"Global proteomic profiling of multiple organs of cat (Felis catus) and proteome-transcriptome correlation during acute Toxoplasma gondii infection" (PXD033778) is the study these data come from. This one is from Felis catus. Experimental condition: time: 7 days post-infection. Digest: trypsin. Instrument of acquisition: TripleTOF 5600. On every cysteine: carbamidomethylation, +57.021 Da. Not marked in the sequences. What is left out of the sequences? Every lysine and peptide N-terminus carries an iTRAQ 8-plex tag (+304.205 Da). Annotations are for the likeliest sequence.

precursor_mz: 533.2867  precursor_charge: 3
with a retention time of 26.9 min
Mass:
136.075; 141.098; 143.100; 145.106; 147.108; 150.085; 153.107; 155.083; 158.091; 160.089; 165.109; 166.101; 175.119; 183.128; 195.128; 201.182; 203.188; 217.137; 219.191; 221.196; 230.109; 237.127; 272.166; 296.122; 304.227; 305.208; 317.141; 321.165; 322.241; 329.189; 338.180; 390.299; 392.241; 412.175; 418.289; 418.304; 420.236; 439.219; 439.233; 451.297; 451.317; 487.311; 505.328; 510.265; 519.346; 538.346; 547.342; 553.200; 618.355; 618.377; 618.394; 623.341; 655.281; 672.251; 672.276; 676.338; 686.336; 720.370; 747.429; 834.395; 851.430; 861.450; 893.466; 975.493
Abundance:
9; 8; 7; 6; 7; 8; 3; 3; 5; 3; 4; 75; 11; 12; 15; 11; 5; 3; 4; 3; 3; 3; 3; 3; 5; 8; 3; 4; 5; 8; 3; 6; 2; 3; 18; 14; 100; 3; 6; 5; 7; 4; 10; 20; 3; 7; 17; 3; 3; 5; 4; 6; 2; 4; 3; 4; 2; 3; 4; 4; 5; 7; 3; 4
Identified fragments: y1 175.119; y2 338.180; y3 439.233; y4 510.265; y5 623.341; y7 851.430; b1 418.289; b2 547.342; b3 618.377; b4 747.429; b5 861.450; b6 975.493; y1-NH3 158.091; y6-NH3 720.370; y7-NH3 834.395; a1 390.299; a2 519.346; imm(Y) 136.075
Call: LEAENNLATYR - near certain, 99%
Chemical formula: C62[13C]7H112N19[15N]O23 | Explained intensity: 25% | Backbone bonds with an ion: 10 of 10 | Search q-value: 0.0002 | Species: Felis catus | Residues the ladder does not order: none